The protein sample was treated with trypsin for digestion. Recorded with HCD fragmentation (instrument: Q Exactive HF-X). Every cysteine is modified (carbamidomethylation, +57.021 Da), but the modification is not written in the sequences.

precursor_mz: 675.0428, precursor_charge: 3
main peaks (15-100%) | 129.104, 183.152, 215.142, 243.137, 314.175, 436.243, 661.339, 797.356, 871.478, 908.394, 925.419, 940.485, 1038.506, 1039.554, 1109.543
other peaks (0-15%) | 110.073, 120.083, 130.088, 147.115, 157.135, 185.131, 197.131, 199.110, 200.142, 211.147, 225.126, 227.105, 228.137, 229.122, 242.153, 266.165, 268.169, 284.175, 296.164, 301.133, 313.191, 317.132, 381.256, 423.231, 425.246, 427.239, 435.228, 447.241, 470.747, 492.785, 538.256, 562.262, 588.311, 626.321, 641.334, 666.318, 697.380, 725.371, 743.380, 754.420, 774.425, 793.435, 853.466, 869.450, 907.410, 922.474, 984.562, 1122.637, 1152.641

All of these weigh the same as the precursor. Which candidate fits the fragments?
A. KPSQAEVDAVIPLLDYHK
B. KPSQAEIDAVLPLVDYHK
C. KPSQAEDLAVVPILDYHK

Which one? B, KPSQAEIDAVLPLVDYHK.

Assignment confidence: 0.99
Peak annotations:
* 110.073 = immonium H
* 129.104 = y1-H2O
* 130.088 = y1-NH3
* 147.115 = y1
* 183.152 = LP-CO internal
* 211.147 = LP internal
* 215.142 = EI-CO internal
* 225.126 = EI-H2O internal
* 229.122 = ID internal
* 243.137 = EI internal
* 266.165 = y2-H2O
* 284.175 = y2
* 296.164 = b3-NH3
* 301.133 = YH internal
* 313.191 = b3
* 314.175 = AEI internal
* 381.256 = AVLP internal
* 425.246 = PLVD internal
* 427.239 = y7-H2O++
* 435.228 = b8++
* 436.243 = y7++
* 447.241 = y3
* 470.747 = b9++
* 492.785 = y8++
* 588.311 = PLVDY internal
* 626.321 = PSQAEI internal
* 641.334 = b6
* 661.339 = y5
* 725.371 = PLVDYH internal
* 754.420 = b7
* 774.425 = y6
* 853.466 = y7-H2O
* 869.450 = b8
* 871.478 = y7
* 922.474 = b9-H2O
* 940.485 = b9
* 984.562 = y8
* 1039.554 = b10
* 1152.641 = b11